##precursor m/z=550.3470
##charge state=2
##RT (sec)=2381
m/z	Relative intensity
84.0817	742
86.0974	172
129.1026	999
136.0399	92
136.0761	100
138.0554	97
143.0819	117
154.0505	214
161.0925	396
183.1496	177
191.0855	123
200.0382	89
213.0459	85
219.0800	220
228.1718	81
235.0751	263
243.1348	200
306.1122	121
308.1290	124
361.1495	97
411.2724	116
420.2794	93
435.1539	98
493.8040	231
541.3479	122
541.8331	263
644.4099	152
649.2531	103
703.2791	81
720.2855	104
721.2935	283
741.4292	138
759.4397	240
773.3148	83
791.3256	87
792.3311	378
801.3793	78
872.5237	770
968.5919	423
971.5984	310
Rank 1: KVIDRKVEL
P(correct): 0.99
Elemental formula: C49H90N14O14; Error: +3.0 ppm; Share of listed intensity explained: 44%; Cleavages seen: 6 of 8; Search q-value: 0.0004; Protein's organism: Homo sapiens; Observed mass: 1098.679 Da; Order not shown by the fragments: R5-V7
Marked peaks: Imm-K-17 (84.0817), Imm-L/I (86.0974), b2 (228.1718), y2-18 (243.1348), b7-18(2+) (411.2724), b7(2+) (420.2794), precursor-18(2+) (541.3479), precursor-17(2+) (541.8331), y5 (644.4099), y6-18 (741.4292), y6 (759.4397), y7 (872.5237), b8 (968.5919), y8 (971.5984)

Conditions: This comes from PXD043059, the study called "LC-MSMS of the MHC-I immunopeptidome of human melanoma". Organism of origin: Homo sapiens. Sample details: extract: MHC class I immunoprecipitated peptides. Protease digestion: not performed. Source instrument: orbitrap.